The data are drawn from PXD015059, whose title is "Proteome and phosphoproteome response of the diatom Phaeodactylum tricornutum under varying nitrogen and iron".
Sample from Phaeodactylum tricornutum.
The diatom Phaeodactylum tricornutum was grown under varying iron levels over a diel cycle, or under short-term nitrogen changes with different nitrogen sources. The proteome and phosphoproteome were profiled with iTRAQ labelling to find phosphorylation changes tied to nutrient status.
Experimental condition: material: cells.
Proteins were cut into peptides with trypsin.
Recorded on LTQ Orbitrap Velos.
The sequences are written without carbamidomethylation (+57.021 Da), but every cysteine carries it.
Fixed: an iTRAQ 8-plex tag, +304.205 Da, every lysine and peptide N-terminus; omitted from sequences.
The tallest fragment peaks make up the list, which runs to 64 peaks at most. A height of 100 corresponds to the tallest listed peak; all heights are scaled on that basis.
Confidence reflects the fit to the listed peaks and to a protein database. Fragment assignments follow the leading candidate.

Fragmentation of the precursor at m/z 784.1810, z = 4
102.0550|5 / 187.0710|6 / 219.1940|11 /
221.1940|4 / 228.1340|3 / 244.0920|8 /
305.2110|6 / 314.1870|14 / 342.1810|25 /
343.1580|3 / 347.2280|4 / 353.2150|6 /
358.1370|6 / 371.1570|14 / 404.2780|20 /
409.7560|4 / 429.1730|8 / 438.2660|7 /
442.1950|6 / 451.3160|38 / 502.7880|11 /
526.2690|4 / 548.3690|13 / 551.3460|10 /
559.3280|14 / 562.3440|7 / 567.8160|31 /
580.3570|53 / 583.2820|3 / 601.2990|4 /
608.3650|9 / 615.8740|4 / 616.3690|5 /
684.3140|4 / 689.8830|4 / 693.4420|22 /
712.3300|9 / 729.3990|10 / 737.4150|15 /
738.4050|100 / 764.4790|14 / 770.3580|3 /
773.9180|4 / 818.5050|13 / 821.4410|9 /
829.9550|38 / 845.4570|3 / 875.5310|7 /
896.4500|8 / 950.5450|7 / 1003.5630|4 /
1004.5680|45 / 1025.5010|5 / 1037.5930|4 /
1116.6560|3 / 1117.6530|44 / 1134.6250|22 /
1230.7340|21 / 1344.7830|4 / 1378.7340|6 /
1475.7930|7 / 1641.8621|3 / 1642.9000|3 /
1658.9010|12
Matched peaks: immonium E 102.0550, internal GE 187.0710, internal IN 228.1340, internal NE 244.0920, cleaved tag 305.2110, internal PPF 342.1810, y3²⁺ 347.2280, internal NEN 358.1370, internal PSGE 371.1570, b1 404.2780, internal NENA 429.1730, y5-H2O²⁺ 438.2660, internal PSGEA 442.1950, y1 451.3160, b2 551.3460, y2-H2O 562.3440, y8²⁺ 567.8160, y2 580.3570, internal PPFPSG 583.2820, b3 608.3650, y10²⁺ 689.8830, y3 693.4420, y11-H2O²⁺ 729.3990, y11²⁺ 738.4050, y4 764.4790, y12²⁺ 773.9180, b5 818.5050, b6 875.5310, y6 950.5450, b7 1004.5680, b8 1117.6530, y8 1134.6250, b9 1230.7340, b10 1344.7830, y10 1378.7340, y11 1475.7930, b13-NH3 1641.8621, b13 1658.9010
Rank 1: VFGPLGEIINENAPPFPSGEALEK
Match confidence: 0.99
Elemental formula: C130[13C]14H225N33[15N]2O42
Calculated mass: 3132.6957 Da
Mass error: -0.2 ppm
Backbone bonds with an ion: 18 of 23
Protein match: Plastid lipid-associated protein/fibrillin conserved domain-containing protein (PTTT1_LOCUS7408, A0A8J9RZW3)
Observed mass: 3132.695 Da
Residues whose order the peaks leave open: P4-L5, E11-N12, P15-F16, P17-S18, G19-E20